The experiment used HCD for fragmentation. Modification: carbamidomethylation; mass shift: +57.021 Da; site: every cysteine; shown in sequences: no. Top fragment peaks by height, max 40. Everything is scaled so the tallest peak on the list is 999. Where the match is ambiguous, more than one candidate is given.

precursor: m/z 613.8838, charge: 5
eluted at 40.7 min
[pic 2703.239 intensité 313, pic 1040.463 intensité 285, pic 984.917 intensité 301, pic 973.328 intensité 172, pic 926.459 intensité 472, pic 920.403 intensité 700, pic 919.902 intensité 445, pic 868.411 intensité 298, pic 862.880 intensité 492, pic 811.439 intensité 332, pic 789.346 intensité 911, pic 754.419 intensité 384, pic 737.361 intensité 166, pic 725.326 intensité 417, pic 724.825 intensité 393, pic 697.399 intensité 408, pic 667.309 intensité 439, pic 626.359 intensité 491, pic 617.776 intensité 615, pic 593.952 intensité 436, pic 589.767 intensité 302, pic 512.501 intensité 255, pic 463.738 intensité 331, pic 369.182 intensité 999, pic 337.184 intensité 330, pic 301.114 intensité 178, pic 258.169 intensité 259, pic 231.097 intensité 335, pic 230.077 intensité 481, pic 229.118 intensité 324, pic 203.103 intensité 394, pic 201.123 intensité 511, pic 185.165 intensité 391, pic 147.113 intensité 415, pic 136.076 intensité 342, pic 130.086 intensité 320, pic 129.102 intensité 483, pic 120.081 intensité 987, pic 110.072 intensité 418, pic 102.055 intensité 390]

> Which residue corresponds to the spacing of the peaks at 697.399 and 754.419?
gap=57.020; residue=glycine (G); residue mass=57.021

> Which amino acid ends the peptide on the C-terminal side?
K, that is, lysine.

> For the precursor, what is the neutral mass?
The value is 3064.383 Da, the product of (m/z − 1.00728) and 5.

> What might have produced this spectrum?
* VLREQAGGDATENFEDVGHSTDAREM(ox)SK: 0.99

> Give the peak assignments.
imm. E	102.055
imm. H	110.072
imm. F	120.081
y1-H2O	129.102
y1-NH3	130.086
y1	147.113
a2	185.165
int(TE-CO)	203.103
int(GGD)	230.077
int(TE)	231.097
int(AGGD)	301.114
y6-CH4SO^2	337.184
y6^2	369.182
b9^2	463.738
y11^2	617.776
b5	626.359
y12^2	667.309
b6	697.399
y13^2	724.825
y13^2 iso1	725.326
y6	737.361
b7	754.419
y14^2	789.346
b8	811.439
y15^2	862.880
y16^2	919.902
y16^2 iso1	920.403
b9	926.459
y9	1040.463

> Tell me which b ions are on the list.
b5, b6, b7, b8 and b9.

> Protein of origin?
Cytochrome b5 (CYB5A, P00167), residues 50 to 77.